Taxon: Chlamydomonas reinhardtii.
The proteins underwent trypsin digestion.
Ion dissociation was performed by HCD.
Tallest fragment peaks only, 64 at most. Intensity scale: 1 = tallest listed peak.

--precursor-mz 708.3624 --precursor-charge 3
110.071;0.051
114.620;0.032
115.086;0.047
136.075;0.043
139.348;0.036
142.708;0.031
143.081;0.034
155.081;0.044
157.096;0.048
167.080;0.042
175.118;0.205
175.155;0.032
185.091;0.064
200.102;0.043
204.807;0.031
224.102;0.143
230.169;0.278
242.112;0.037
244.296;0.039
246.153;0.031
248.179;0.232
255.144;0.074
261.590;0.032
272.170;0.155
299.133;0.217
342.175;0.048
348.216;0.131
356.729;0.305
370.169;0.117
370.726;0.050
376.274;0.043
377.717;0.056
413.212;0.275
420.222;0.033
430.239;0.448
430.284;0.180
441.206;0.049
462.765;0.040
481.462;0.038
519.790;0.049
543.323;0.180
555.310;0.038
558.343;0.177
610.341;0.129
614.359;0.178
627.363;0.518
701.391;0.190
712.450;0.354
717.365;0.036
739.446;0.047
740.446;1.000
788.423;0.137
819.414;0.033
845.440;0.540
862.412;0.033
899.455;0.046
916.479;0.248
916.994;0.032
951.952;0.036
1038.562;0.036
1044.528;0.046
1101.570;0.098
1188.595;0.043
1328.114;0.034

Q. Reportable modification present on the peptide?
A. Yes, the following: a TMT 6/10/11-plex tag on the N-terminus and phosphorylation on S4.

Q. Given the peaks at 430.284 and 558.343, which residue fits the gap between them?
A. The gap amounts to 128.059; the matching residue is glutamine (Q) at residue mass 128.059.

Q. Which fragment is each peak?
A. y1 at 175.12, y2 at 246.15, y4 at 430.24, y5 at 543.32, y6 at 614.36, y7 at 701.39, y8 at 788.42, y9 at 845.44, y10 at 916.48, y12 at 1044.53, y13 at 1101.57, y14 at 1188.60, b2 at 430.28, b3 at 558.34, y4-NH3 at 413.21, y10-NH3 at 899.46, b4-H3PO4 at 627.36, b5-H3PO4 at 740.45, b9-H3PO4 at 1038.56, internal AA-CO at 115.09, internal AA at 143.08, internal PS-CO at 157.10, internal PS-H2O at 167.08, internal PS at 185.09, internal GAA at 200.10, internal PSG-H2O at 224.10, internal PSG at 242.11, internal PSGG at 299.13, internal PSGGA at 370.17, internal PSGGAA at 441.21, cleaved tag at 230.17

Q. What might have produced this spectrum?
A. [+229.1629]-SLQS[+79.9663]LPSGGAAGSSALPSAR (confidence 0.99)